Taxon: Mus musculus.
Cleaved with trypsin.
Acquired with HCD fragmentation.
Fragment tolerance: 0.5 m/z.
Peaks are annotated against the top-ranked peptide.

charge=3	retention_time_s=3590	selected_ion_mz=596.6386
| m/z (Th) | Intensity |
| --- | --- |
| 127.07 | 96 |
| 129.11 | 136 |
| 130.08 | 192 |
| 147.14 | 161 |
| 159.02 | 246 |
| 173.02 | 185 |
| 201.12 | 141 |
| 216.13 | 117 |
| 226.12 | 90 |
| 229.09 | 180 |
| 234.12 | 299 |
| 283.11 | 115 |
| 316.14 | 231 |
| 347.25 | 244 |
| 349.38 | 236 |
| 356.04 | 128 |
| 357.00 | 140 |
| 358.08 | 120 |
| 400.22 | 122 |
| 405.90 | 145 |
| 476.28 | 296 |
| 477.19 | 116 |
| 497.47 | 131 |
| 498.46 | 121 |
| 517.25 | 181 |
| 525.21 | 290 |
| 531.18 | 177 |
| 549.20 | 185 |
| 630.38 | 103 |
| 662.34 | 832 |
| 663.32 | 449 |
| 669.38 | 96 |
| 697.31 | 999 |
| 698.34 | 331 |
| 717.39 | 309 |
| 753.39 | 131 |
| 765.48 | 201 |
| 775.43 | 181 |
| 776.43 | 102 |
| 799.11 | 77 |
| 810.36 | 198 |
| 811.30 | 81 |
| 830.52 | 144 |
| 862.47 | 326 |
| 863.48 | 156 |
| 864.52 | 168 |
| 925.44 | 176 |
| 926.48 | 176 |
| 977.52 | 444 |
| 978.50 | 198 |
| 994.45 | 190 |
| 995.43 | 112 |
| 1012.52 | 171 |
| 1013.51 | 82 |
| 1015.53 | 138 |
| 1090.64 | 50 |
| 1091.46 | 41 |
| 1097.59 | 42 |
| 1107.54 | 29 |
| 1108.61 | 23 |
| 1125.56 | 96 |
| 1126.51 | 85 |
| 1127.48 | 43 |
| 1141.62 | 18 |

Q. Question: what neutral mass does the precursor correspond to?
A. Taking the proton mass 1.00728 off the m/z and then multiplying by 3 gives 1786.894 Da.

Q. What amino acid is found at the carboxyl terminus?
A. Lysine (K).

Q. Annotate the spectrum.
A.
m/z 147.14: y1 +K
m/z 349.38: y3 +SD
m/z 549.20: y5 +SL
m/z 662.34: y6 +L
m/z 525.21: y14^3
m/z 830.52: y15^2 +S
m/z 216.13: b2 +KS
m/z 630.38: b6
m/z 864.52: b8 +YA
m/z 129.11: y1-H2O
m/z 130.08: y1-NH3
m/z 316.14: a3 or b6^2
m/z 531.18: y5-H2O or a5
m/z 775.43: b7-H2O or y7-H2O
m/z 977.52: b9-H2O or y9-H2O
m/z 663.32: y6 iso1

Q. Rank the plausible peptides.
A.
- KSKSQAYAMMLSLSDK	secure

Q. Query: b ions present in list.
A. b2, b6 and b8.

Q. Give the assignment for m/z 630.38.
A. Identity of m/z 630.38: b6 - the first 6 residues (KSKSQA), charge 1+.

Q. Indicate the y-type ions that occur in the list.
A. y1, y3, y5, y6, y14 and y15.

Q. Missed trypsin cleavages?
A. Total missed: 2 (after K1 and K3).